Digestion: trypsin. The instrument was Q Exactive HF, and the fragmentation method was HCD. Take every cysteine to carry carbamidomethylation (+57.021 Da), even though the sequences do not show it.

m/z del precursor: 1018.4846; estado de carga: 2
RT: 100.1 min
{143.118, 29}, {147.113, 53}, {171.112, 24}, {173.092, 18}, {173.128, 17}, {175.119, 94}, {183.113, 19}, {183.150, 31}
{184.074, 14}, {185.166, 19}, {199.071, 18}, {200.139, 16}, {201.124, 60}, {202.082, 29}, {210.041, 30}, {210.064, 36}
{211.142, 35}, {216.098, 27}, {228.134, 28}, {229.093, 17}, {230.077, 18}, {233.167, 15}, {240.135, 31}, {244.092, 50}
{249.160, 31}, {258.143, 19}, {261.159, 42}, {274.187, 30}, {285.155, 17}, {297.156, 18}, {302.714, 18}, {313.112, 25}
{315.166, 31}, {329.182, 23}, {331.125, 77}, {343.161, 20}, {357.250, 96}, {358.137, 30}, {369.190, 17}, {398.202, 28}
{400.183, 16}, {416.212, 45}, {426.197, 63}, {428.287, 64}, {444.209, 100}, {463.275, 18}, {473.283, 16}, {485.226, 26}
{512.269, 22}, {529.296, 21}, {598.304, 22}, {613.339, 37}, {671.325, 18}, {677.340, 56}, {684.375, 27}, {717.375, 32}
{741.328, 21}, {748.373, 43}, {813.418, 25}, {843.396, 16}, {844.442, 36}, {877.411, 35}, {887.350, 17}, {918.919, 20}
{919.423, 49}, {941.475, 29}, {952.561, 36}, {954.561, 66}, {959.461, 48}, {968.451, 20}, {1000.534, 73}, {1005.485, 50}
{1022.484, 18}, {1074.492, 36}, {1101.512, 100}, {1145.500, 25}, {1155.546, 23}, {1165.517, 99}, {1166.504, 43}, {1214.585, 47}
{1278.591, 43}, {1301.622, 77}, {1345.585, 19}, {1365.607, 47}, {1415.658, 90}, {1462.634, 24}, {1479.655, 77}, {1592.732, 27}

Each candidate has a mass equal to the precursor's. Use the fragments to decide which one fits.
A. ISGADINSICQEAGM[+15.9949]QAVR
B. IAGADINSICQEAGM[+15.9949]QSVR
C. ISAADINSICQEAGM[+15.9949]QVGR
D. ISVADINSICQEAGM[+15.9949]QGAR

A.

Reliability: high, 99%
Marked peaks: y1 = 175.12; y2 = 274.19; y4 = 473.28; y6 = 677.34; y7 = 748.37; y8 = 877.41; y9 = 1005.49; y10 = 1165.52; y11 = 1278.59; y12 = 1365.61; y13 = 1479.66; y14 = 1592.73; b2 = 201.12; b3 = 258.14; b4 = 329.18; b5 = 444.21; b7 = 671.33; y6-CH4SO = 613.34; y7-CH4SO = 684.38; y8-CH4SO = 813.42; y9-CH4SO = 941.48; y10-CH4SO = 1101.51; y11-CH4SO = 1214.59; y12-CH4SO = 1301.62; y13-CH4SO = 1415.66; y13-NH3 = 1462.63; b2-H2O = 183.11; b3-H2O = 240.14; b5-H2O = 426.20; b8-NH3 = 741.33; a2 = 173.13; a5 = 416.21; int(SGA) = 216.10; int(GAD) = 244.09; int(INS-H2O) = 297.16; int(INS) = 315.17; int(SGAD) = 331.13; int(DIN) = 343.16